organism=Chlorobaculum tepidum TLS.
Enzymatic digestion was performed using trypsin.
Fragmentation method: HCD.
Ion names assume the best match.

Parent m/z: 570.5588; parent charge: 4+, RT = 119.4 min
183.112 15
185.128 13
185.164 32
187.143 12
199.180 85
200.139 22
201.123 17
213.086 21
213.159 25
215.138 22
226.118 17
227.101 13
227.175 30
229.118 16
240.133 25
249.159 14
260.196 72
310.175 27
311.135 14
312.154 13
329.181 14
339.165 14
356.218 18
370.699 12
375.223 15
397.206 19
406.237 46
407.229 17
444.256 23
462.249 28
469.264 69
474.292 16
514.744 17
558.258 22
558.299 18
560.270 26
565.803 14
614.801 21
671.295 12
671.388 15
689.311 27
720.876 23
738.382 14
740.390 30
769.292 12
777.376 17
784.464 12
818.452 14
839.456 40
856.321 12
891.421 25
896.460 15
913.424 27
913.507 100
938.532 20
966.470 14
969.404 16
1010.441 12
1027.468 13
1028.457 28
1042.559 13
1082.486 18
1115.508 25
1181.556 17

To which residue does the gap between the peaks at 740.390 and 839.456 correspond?
The interval measures 99.066 and matches valine (V), residue mass 99.068.

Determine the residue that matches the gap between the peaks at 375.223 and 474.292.
The gap comes to 99.069. The residue that fits is valine (V), residue mass 99.068.

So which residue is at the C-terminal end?
The residue is lysine (K).

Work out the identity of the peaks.
260.196 = y2 +IK, 375.223 = y3 +D, 474.292 = y4 +V, 777.376 = y7 +GMD, 891.421 = y8 +N, 514.744 = y9^2+ +H, 1115.508 = y10 +S, 558.258 = y10^2+, 614.801 = y11^2+ +I, 720.876 = y13^2+ +VL, 200.139 = b2 +AK, 329.181 = b3 +E, 740.390 = b7, 370.699 = b7^2+, 839.456 = b8 +V, 938.532 = b9 +V, 183.112 = b2-NH3, 312.154 = b3-NH3

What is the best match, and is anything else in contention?
#1 AKEKPDAVVLISHNGMDVDIK (confidence 99%)

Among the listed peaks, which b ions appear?
b2, b3, b7, b8 and b9.

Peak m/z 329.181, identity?
Assignment for m/z 329.181: b3, i.e. the first 3 residues (AKE), charge 1+.

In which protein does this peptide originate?
Sulfur oxidation protein SoxB (soxB, Q8KDM5), residues 308 to 328.

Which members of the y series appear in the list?
y2, y3, y4, y7, y8, y9, y10, y11 and y13.